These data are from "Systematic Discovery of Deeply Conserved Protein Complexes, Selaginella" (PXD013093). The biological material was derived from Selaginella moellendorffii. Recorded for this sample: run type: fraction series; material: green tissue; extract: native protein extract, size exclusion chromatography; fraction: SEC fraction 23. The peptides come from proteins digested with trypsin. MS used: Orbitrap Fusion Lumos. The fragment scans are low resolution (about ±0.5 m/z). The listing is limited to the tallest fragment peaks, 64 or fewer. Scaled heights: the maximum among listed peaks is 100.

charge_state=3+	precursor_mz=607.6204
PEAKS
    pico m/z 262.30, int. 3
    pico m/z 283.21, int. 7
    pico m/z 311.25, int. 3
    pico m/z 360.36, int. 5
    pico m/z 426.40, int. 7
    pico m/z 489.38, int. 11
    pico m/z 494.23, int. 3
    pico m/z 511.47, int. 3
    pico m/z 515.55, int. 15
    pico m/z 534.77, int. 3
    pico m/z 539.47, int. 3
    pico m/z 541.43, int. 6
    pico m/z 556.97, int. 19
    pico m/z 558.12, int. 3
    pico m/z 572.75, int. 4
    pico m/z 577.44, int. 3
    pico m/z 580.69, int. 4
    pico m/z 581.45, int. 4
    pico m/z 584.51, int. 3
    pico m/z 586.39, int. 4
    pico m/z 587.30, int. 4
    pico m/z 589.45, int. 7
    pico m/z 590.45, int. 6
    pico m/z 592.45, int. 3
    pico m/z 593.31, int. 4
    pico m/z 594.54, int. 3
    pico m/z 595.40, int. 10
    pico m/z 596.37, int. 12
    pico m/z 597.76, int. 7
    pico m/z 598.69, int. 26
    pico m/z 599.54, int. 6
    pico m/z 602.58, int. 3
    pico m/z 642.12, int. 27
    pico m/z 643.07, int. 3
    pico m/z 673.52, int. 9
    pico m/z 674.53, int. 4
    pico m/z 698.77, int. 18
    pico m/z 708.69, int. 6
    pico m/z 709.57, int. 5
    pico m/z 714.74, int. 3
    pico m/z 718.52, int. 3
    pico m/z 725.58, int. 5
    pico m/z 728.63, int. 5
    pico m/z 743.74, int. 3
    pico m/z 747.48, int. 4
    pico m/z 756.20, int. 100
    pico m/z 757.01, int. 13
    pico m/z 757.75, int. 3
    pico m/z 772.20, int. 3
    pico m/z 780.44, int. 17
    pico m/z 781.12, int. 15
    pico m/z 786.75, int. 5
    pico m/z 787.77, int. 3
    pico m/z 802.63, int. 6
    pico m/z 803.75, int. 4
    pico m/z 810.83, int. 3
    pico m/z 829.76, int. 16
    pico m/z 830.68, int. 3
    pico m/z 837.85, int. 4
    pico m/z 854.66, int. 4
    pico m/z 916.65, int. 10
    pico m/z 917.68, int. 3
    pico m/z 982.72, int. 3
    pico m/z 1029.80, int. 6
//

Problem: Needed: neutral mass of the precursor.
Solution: The m/z less the proton mass (1.00728), all multiplied by 3, is 1819.839 Da.

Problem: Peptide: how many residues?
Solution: Residue count: 15.

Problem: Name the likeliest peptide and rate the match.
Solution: YFDLGLPHRDETDDK
Chance of being right: 0.99

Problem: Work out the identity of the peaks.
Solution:
283.21 → a2+
311.25 → b2+
556.97 → y9++
596.37 → b5+
598.69 → b10-H2O++
642.12 → y11++
698.77 → y12++
756.20 → y13++
780.44 → b13++
829.76 → y14++

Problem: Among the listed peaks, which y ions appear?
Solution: y9, y11, y12, y13 and y14.

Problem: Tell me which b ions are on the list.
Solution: b2, b5 and b13.